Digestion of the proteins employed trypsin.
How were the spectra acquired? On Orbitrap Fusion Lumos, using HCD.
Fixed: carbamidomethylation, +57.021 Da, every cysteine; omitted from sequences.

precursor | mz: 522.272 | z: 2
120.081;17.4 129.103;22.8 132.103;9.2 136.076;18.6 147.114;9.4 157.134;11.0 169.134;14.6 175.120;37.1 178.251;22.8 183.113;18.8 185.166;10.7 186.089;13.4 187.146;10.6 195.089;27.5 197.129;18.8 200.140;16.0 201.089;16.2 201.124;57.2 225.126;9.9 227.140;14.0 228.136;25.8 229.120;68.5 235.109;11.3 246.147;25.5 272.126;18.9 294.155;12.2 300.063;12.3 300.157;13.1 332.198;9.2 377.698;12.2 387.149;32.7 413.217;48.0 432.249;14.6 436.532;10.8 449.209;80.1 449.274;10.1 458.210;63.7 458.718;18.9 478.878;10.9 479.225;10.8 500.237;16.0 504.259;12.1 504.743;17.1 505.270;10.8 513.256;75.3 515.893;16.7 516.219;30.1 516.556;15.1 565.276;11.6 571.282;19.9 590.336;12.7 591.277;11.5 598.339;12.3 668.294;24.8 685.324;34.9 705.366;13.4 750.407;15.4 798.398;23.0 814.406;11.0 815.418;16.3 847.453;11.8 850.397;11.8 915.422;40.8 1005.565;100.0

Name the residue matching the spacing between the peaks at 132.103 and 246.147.
The spacing of 114.044 matches asparagine (N), whose residue mass is 114.043.

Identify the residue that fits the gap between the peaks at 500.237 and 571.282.
Subtraction gives 71.045, which matches the residue mass of alanine (A) (71.037).

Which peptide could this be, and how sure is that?
LDAEAANLNI
How sure: confident

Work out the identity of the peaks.
132.103 -> y(1) | 201.124 -> a(2) | 228.136 -> y(2)-H2O | 229.120 -> b(2) | 246.147 -> y(2) | 272.126 -> internal-AEA | 300.157 -> b(3) | 413.217 -> internal-ANLN | 500.237 -> b(5) | 571.282 -> b(6) | 668.294 -> b(7)-NH3 | 685.324 -> b(7) | 798.398 -> b(8) | 815.418 -> y(8)

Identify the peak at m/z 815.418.
That's y(8) at m/z 815.418, in other words the last 8 residues (AEAANLNI), charge 1+.